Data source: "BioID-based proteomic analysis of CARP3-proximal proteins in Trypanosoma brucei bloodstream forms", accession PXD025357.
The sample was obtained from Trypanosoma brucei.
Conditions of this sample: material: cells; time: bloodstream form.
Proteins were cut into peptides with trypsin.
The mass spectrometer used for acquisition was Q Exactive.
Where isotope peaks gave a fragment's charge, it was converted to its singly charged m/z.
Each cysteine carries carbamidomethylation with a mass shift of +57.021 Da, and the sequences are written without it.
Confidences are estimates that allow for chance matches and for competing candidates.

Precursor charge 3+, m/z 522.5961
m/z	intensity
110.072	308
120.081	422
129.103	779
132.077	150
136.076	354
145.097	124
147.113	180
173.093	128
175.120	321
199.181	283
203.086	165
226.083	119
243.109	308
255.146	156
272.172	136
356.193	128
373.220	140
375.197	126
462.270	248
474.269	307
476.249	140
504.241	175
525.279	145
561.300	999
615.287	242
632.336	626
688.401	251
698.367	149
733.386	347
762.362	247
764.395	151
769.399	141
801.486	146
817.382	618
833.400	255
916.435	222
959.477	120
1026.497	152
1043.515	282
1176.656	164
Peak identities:
ion	m/z
y1	175.120
y2	272.172
y3	373.220
y4	474.269
y5	561.300
y6	632.336
y7	733.386
y9++	476.249
b7	615.287
b8	762.362
b9	833.400
y2-NH3	255.146
y3-NH3	356.193
b8-CH4SO	698.367
b9-CH4SO	769.399
b10-H2O	916.435
int AT-CO	145.097
int AT	173.093
immonium F	120.081
ID: KPGAM(ox)GGFATASTTPR (confidence 98%)
Molecular formula: C66H108N20O22S | Calculated mass: 1564.7668 Da | Intensity explained: 50% | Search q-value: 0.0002 | Measured neutral mass: 1564.766 Da